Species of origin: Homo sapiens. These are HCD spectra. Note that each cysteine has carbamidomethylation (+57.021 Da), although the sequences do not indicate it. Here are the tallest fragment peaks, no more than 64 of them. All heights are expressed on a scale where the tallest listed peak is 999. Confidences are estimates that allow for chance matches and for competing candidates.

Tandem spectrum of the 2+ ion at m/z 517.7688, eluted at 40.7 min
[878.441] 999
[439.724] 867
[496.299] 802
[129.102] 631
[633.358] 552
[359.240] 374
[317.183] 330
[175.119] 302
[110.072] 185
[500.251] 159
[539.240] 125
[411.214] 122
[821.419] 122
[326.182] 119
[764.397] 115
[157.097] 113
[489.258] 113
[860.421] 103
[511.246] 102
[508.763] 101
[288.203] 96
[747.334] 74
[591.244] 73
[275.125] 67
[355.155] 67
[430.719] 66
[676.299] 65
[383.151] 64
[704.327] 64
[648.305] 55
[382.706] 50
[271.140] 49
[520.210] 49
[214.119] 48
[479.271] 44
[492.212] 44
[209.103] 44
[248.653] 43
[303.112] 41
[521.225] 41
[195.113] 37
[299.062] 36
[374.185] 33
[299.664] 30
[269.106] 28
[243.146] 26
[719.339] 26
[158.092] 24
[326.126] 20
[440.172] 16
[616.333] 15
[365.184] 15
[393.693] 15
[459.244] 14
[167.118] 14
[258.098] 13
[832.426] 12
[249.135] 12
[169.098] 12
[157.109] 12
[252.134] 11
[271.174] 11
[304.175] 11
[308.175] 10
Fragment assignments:
- 175.119: y1
- 288.203: y2
- 359.240: y3
- 496.299: y4
- 633.358: y5
- 317.183: y5²⁺
- 764.397: y6
- 382.706: y6²⁺
- 821.419: y7
- 411.214: y7²⁺
- 878.441: y8
- 439.724: y8²⁺
- 489.258: y9²⁺
- 157.097: b2
- 214.119: b3
- 271.140: b4
- 539.240: b6
- 676.299: b7
- 747.334: b8
- 860.421: b9
- 157.109: y1-H2O
- 158.092: y1-NH3
- 271.174: y2-NH3
- 479.271: y4-NH3
- 616.333: y5-NH3
- 521.225: b6-H2O
- 129.102: a2
- 243.146: a4
- 511.246: a6
- 648.305: a7
- 719.339: a8
- 832.426: a9
- 508.763: precursor-H2O²⁺
- 209.103: HA internal
- 269.106: MH internal
- 275.125: HH internal
- 326.126: GMH internal
- 383.151: GGMH internal
- 459.244: HHAL internal
- 110.072: immonium H
Proposed peptides:
* GVGGMHHALR [0.99]
Mods: none; Matched intensity: 88%; Protein match: tRNA (cytosine(38)-C(5))-methyltransferase (TRDMT1, O14717); Protein positions: 12-21; Taxon: Homo sapiens; Measured neutral mass: 1033.523 Da; Order not shown by the fragments: none